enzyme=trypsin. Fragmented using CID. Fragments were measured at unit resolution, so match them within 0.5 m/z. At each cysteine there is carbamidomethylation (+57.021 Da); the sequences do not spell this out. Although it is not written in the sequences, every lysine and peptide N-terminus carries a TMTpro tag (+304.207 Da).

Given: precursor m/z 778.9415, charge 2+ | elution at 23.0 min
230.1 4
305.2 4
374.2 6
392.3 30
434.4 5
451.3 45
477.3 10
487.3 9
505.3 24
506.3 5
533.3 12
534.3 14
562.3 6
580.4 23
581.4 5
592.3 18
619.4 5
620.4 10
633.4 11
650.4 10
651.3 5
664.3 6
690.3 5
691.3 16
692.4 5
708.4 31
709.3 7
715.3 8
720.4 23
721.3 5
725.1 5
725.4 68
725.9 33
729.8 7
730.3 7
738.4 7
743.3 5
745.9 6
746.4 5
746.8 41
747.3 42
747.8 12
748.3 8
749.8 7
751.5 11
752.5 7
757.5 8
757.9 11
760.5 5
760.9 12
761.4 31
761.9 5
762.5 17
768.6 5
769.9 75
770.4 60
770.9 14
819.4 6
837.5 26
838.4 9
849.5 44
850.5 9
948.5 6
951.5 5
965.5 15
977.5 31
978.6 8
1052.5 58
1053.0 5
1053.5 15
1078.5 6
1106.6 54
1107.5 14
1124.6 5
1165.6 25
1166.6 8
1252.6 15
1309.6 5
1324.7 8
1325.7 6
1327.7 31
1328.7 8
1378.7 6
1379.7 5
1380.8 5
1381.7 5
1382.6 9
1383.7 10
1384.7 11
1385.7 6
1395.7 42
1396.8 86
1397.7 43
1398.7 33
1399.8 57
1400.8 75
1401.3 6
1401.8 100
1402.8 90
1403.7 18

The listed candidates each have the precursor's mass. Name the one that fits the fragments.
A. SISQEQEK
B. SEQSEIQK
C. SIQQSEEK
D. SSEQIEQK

Answer: A
Matched fragment ions of the b and y series: 14 for A, 6 for B, 11 for C and 8 for D.

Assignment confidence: 0.99
Peak labels:
ion	m/z
b1	392.3
y1-NH3	434.4
y1	451.3
a2	477.3
b2-H2O	487.3
b2	505.3
b2 isotope	506.3
y2-H2O	562.3
y2	580.4
y2 isotope	581.4
b3	592.3
y3-H2O	690.3
y3-NH3	691.3
y3	708.4
y3 isotope	709.3
b4	720.4
b4 isotope	721.3
precursor-H2O 2+	769.9
y4-H2O	819.4
y4	837.5
y4 isotope	838.4
b5	849.5
b5 isotope	850.5
y5-NH3	948.5
y5	965.5
b6	977.5
b6 isotope	978.6
y6	1052.5
a7	1078.5
b7	1106.6
b7 isotope	1107.5
y7	1165.6
y7 isotope	1166.6